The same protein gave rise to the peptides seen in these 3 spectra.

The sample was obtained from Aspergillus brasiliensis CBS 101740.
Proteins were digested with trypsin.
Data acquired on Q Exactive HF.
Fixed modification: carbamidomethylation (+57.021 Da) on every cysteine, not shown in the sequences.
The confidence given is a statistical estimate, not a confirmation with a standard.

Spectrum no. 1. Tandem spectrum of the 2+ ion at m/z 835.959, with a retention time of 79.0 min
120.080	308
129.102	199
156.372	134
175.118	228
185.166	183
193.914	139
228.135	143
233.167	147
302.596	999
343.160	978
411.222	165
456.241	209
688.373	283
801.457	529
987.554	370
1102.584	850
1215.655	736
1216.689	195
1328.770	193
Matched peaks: 175.118: y1 +R, 688.373: y6, 801.457: y7 +L, 987.554: y9 +SV, 1102.584: y10 +D, 1215.655: y11 +I, 1328.770: y12 +I, 228.135: b2 +IN, 343.160: b3 +D, 456.241: b4 +I
Suggested sequence: INDIIDSVLQTGVQR
Conf.: 0.99
Lower-ranked matches: none close

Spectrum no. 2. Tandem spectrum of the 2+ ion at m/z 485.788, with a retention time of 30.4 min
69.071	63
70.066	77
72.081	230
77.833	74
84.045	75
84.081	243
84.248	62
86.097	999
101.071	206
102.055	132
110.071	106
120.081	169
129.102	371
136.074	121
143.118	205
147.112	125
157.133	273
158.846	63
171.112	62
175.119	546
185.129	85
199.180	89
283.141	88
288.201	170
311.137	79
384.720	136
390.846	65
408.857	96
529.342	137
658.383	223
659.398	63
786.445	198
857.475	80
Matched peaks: 175.119: y1 +R, 288.201: y2 +L, 529.342: y4 +QL, 658.383: y5 +E, 786.445: y6 +Q, 857.475: y7 +A, 185.129: b2 +LA, 384.720: y6-H2O++, 157.133: a2, 84.045: E-H2O immonium, 86.097: L/I immonium, 101.071: Q immonium, 102.055: E immonium
Suggested sequence: LAQEQLLR
Conf.: 0.99
Lower-ranked matches: none close

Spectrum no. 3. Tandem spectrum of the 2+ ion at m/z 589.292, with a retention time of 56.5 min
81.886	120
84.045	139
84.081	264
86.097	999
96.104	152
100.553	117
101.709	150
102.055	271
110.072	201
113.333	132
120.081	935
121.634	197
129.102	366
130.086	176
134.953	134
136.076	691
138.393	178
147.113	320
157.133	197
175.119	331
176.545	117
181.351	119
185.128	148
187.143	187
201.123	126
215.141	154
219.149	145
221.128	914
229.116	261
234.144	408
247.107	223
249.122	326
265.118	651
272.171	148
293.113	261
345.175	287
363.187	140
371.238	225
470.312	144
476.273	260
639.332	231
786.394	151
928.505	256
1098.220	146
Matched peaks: 147.113: y1 +K, 234.144: y2 +S, 363.187: y3 +E, 476.273: y4 +L, 639.332: y5 +Y, 786.394: y6 +F, 293.113: b2 +EY, 129.102: y1-H2O, 130.086: y1-NH3, 345.175: y3-H2O, 102.055: a1, 265.118: a2, 84.045: E-H2O immonium, 84.081: K-NH3 immonium, 86.097: L/I immonium, 120.081: F immonium, 136.076: Y immonium
Suggested sequence: EYVFYLESK
Conf.: 0.99
Lower-ranked matches: none close

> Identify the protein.
Cytoskeleton assembly control protein Sla2 (ASPBRDRAFT_61705, A0A1L9V320).

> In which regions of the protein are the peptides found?
EYVFYLESK (110-118), LAQEQLLR (354-361), INDIIDSVLQTGVQR (634-648).

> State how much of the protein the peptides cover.
32 of 1043 residues, which is 3%.